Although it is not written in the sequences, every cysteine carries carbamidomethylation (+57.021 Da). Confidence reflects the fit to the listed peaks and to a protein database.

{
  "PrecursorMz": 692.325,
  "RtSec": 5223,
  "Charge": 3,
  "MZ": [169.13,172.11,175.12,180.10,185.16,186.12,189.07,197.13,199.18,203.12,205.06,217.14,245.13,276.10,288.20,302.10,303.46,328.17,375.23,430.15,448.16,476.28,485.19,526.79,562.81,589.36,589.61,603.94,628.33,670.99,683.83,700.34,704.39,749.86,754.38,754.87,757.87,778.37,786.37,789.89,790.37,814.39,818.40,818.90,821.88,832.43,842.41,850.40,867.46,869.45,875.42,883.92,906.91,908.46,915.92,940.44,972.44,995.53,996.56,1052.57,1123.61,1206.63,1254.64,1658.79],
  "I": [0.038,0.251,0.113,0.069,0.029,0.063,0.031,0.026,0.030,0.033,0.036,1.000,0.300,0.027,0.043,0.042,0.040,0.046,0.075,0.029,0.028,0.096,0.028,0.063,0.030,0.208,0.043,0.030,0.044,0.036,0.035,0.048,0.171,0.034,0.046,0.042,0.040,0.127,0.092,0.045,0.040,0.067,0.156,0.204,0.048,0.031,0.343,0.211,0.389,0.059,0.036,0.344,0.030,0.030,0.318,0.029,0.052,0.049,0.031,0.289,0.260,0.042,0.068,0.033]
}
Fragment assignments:
175.12 → y1
288.20 → y2
375.23 → y3
476.28 → y4
589.36 → y5
704.39 → y6
867.46 → y7
995.53 → y8
1052.57 → y9
526.79 → y9^2
1123.61 → y10
700.34 → y12^2
757.87 → y13^2
786.37 → y14^2
821.88 → y15^2
850.40 → y16^2
915.92 → y17^2
245.13 → b2
754.38 → y14-64^2
789.89 → y15-64^2
818.40 → y16-64^2
883.92 → y17-64^2
906.91 → y17-18^2
217.14 → a2
670.99 → prec-64^3
186.12 → int. GK
189.07 → int. MG
276.10 → int. M[Oxidation]AG
302.10 → int. GDE
818.90 → y16-64^2 M+1
Putative peptide: MLMGAGDEM[Oxidation]AGKYDLTSLR
Match confidence: 0.70
Other candidates: MLM[Oxidation]GAGDEMAGKYDLTSLR (0.30)
Species: Bacillus atrophaeus
Observed mass: 2073.953 Da

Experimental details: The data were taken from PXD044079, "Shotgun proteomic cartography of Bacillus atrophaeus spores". The sample is from Bacillus atrophaeus ATCC 9372. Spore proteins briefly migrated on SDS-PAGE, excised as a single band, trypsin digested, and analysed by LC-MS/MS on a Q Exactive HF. Protein digestion was performed with trypsin. The mass spectrometer used for acquisition was Q Exactive HF.